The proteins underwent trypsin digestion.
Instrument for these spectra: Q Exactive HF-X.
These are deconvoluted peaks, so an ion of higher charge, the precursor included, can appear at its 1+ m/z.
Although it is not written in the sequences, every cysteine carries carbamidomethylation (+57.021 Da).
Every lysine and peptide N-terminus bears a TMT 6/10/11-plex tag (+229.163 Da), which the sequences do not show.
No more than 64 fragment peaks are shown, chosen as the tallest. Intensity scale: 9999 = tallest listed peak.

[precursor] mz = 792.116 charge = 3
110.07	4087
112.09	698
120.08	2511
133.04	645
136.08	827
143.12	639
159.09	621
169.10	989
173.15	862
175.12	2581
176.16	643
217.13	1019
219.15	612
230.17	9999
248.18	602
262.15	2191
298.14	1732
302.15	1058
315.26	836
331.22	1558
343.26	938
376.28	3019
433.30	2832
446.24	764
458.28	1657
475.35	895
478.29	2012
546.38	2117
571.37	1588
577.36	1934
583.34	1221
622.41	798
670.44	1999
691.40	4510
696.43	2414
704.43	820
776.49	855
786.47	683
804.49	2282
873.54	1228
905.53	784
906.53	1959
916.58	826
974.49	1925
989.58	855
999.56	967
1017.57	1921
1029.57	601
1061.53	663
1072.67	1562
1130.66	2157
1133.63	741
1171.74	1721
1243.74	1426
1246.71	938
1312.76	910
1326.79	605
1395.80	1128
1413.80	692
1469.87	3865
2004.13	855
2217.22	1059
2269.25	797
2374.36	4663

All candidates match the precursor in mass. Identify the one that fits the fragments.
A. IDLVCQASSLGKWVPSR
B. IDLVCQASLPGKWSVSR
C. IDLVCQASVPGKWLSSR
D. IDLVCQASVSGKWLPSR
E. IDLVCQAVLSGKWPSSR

Answer: E, IDLVCQAVLSGKWPSSR. A count of matched b and y ions gives 7 for A, 7 for B, 7 for C, 7 for D and 11 for E.

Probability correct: 0.99
Fragment assignments:
175.12: y1
262.15: y2
446.24: y4
989.58: y6
1133.63: y8
1246.71: y9
343.26: b1
458.28: b2
571.37: b3
670.44: b4
1029.57: b7
315.26: a1
112.09: imm. R-NH3
133.04: imm. C(cam)
159.09: imm. W
230.17: tag ion